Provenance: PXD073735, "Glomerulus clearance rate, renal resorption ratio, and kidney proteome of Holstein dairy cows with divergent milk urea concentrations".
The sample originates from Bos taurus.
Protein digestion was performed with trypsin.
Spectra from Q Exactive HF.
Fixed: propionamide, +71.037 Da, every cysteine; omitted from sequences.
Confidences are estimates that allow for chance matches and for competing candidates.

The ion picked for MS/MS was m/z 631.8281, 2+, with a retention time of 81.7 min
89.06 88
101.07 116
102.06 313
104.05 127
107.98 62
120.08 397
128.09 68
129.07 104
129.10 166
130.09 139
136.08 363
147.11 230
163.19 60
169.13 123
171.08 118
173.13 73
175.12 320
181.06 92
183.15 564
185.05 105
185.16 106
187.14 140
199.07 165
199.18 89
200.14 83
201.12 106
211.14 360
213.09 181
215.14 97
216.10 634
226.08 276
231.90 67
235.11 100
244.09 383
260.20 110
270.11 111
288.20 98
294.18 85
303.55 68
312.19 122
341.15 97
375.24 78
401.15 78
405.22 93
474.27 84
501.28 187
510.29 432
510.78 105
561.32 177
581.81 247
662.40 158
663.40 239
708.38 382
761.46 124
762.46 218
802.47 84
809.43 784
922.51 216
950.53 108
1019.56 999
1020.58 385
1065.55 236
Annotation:
175.12,y1 +R
288.20,y2 +L
474.27,y3 +W
561.32,y4 +S
708.38,y5 +F
809.43,y6 +T
405.22,y6++
922.51,y7 +L
1019.56,y8 +P
510.29,y8++
244.09,b2 +NE
341.15,b3 +P
501.28,y8-H2O++
226.08,b2-H2O
216.10,a2
183.15,internal-PL-CO
187.14,internal-LT-CO
211.14,internal-PL
215.14,internal-LT
235.11,internal-FS
294.18,internal-PLT-H2O
312.19,internal-PLT
102.06,E immonium
120.08,F immonium
Leading candidate: NEPLTFSWLR
Est. probability: 99%
Runners-up: nothing close
PTMs: none
Formula: C59H87N15O16
Theoretical neutral mass: 1261.6455 Da
Matched intensity: 59%
Bonds covered: 8 of 9
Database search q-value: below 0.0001
Taxon: Bos taurus
Order not fixed by the main ion series: N1-E2